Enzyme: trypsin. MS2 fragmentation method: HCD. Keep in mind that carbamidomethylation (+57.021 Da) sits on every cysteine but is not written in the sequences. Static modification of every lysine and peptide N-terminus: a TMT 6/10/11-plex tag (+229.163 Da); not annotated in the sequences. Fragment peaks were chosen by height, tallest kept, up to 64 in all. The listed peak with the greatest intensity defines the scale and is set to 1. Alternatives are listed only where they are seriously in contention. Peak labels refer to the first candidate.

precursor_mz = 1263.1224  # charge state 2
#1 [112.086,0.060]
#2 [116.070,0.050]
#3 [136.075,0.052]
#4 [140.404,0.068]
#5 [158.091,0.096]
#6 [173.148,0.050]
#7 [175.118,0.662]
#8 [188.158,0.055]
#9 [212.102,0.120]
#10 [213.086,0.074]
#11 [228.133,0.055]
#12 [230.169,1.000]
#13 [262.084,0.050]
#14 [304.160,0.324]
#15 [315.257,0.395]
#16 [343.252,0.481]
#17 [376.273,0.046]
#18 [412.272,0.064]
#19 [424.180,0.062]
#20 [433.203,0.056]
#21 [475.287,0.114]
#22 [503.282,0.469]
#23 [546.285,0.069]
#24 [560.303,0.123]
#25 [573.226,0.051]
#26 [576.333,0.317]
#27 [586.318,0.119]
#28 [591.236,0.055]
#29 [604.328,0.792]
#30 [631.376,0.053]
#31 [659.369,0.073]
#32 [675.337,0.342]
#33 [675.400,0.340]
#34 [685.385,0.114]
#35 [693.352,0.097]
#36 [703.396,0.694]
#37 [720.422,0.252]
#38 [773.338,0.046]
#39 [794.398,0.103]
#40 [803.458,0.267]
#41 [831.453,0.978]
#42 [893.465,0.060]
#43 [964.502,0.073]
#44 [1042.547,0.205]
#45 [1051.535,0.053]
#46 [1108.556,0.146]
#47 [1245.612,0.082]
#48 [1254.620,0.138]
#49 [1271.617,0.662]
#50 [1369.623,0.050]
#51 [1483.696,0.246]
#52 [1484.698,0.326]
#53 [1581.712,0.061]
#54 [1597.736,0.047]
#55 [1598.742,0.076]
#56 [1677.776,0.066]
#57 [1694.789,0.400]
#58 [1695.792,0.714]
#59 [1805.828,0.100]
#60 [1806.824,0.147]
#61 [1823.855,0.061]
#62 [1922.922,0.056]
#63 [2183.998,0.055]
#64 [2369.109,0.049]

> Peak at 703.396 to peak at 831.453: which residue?
Gap: 128.057 | Match: glutamine (Q) | Residue mass: 128.059

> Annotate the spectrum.
175.118 -> y(1), 304.160 -> y(2), 433.203 -> y(3), 546.285 -> y(4), 693.352 -> y(5), 794.398 -> y(6), 893.465 -> y(7), 964.502 -> y(8), 1051.535 -> y(9), 1108.556 -> y(10), 1271.617 -> y(11), 1483.696 -> y(13), 1597.736 -> y(14), 1694.789 -> y(15), 343.252 -> b(1), 503.282 -> b(2), 604.328 -> b(3), 703.396 -> b(4), 831.453 -> b(5), 1042.547 -> b(7), 1254.620 -> b(9), 158.091 -> y(1)-NH3, 675.337 -> y(5)-H2O, 1369.623 -> y(12)-NH3, 1677.776 -> y(15)-NH3, 1805.828 -> y(16)-NH3, 586.318 -> b(3)-H2O, 685.385 -> b(4)-H2O, 315.257 -> a(1), 475.287 -> a(2), 576.333 -> a(3), 675.400 -> a(4), 803.458 -> a(5), 212.102 -> int PN, 213.086 -> int PD, 228.133 -> int VQ, 262.084 -> int CT, 424.180 -> int PNPD, 591.236 -> int PDYGSA, 112.086 -> immonium R-NH3, 136.075 -> immonium Y, 230.169 -> intact tag, 1484.698 -> y(13) 13C, 1598.742 -> y(14) 13C, 1695.792 -> y(15) 13C, 1806.824 -> y(16)-NH3 13C

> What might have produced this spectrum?
ICTVQPNPDYGSAVTFLEER
Certainty: very strong

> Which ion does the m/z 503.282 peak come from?
At m/z 503.282: b(2), corresponding to the first 2 residues (IC), charge 1+.